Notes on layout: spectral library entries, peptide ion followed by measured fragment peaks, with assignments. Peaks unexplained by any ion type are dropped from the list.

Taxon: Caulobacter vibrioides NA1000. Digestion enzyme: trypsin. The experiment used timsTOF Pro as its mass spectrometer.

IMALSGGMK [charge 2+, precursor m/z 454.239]
261.123	3	y2-NH3
315.167	3	int. LSGG
316.170	8	b3
335.174	8	y3
392.196	16	y4
479.228	36	y5
574.304	3	y6-H2O
592.311	21	y6
663.348	100	y7
794.390	27	y8
Chance of being right: 0.99

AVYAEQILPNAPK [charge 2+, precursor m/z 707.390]
240.095	2	int. EQ-H2O
244.167	7	y2
258.106	2	int. EQ
283.140	8	int. PNA
325.184	3	int. LPN
329.142	13	int. AEQ
334.173	24	b3
353.179	4	int. EQI-H2O
371.191	7	int. EQI
396.222	2	int. LPNA
405.214	10	b4
442.228	2	int. AEQI
463.217	3	int. VYAE
506.262	4	a5
509.273	4	y5-NH3
516.242	2	b5-H2O
526.298	100	y5
534.255	13	b5
613.824	2	y11-NH3++
634.320	3	a6
639.379	45	y6
662.315	12	b6
752.465	31	y7
775.398	14	b7
863.497	9	y8-NH3
880.526	28	y8
888.479	5	b8
991.551	4	y9-H2O
992.547	8	y9-NH3
1009.566	32	y9
1080.602	10	y10
1243.672	10	y11
1244.668	2	y11 iso1
Chance of being right: 0.99

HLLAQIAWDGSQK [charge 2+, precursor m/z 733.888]
223.155	40	a2
251.149	61	b2
346.219	53	b3-H2O
364.232	50	b3
419.227	27	y4
534.261	36	y5
563.330	37	b5
720.323	67	y6
747.450	35	b7
791.376	34	y7
904.463	40	y8
933.528	35	b8
1032.498	42	y9
1048.548	30	b9
1103.541	74	y10
1216.636	100	y11
Chance of being right: 0.99

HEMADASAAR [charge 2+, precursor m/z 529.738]
229.127	2	y2-NH3
230.113	2	int. ASA
239.113	9	a2
249.097	4	b2-H2O
267.108	17	b2
292.609	2	b5++
380.138	11	b3-H2O
386.219	2	y4-H2O
404.227	6	y4
457.248	3	y5-H2O
475.263	37	y5
520.736	11	prec-H2O++
584.214	3	b5
590.289	23	y6
661.327	41	y7
724.269	3	b7-H2O
774.356	2	y8-H2O
792.365	100	y8
813.319	3	b8
903.405	7	y9-H2O
921.410	48	y9
Chance of being right: 0.99

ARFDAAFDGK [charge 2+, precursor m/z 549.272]
204.134	1	y2
211.117	2	b2-NH3
263.100	1	int. FD
301.148	1	y3-H2O
319.160	6	y3
466.228	4	y4
473.214	2	b4-NH3
490.241	10	b4
519.250	1	y5-H2O
537.264	2	y5
540.263	5	prec-H2O++
544.251	2	b5-NH3
561.276	6	b5
604.319	6	a6
615.286	1	b6-NH3
632.314	16	b6
723.334	1	y7
751.386	8	a7
779.380	8	b7
870.397	2	y8
894.409	22	b8
923.429	1	a9
951.434	6	b9
1097.536	100	prec
Chance of being right: 0.99